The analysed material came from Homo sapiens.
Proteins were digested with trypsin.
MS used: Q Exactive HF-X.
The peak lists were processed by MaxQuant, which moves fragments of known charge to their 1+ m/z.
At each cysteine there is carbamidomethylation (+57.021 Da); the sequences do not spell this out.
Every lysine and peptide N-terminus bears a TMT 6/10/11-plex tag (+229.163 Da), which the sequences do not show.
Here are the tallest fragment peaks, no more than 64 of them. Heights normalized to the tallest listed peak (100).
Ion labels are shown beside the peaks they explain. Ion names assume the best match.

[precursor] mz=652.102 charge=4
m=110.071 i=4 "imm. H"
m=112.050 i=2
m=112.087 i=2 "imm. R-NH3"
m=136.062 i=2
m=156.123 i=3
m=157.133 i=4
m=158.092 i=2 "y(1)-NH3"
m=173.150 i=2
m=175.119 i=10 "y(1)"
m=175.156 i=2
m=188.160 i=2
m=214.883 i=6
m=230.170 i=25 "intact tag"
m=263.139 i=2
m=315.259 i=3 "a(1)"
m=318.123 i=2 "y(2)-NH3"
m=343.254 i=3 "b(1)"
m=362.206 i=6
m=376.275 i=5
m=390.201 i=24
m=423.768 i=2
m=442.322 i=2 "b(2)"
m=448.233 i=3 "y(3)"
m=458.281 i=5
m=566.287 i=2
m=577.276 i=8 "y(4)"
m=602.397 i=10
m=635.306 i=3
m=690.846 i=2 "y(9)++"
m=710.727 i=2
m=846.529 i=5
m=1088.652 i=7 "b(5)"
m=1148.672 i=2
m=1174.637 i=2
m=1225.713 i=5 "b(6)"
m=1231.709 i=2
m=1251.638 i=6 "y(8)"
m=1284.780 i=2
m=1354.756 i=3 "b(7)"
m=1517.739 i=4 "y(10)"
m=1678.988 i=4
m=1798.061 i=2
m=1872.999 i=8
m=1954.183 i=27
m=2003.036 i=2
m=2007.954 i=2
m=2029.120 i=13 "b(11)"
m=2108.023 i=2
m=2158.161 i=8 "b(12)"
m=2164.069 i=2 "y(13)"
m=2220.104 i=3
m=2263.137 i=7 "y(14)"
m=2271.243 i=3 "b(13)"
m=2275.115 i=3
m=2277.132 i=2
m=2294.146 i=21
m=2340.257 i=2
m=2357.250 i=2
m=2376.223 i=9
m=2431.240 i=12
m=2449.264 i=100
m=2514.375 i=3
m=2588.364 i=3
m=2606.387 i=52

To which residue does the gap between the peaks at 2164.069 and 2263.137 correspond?
It works out to 99.068, which fits valine (V) (residue mass 99.068).

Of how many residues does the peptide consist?
Number of residues: 15.

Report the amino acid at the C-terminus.
That is arginine (R).

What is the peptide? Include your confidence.
LVCKEHEAMKDELCR (secure, 99%)